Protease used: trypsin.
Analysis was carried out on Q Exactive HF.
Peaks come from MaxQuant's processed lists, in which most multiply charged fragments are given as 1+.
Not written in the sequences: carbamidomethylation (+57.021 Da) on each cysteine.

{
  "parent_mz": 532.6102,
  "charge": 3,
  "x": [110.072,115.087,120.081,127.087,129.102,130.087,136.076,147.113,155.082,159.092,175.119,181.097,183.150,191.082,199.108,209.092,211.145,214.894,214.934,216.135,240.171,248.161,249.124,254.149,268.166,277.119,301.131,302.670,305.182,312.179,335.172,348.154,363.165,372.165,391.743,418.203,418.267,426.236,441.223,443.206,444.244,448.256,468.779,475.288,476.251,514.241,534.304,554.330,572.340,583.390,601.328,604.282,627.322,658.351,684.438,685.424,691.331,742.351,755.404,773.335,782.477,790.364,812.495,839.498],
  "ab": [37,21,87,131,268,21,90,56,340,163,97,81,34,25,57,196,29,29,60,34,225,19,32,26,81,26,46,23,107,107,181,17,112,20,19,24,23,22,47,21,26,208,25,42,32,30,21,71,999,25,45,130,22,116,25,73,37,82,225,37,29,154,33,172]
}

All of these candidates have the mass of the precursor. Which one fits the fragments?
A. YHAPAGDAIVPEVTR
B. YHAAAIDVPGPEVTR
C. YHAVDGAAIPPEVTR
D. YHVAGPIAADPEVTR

Option B, YHAAAIDVPGPEVTR. Per candidate, the matched b and y ions number 4 for A, 10 for B, 4 for C and 3 for D.

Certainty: secure
Fragment ions:
755.404  y7+
658.351  y6+
175.119  y1+
136.076  immonium Y
742.351  b7+
301.131  b2+
601.328  y5+
110.072  immonium H
476.251  y9-H2O++
514.241  b5+
627.322  b6+
443.206  b4+
372.165  b3+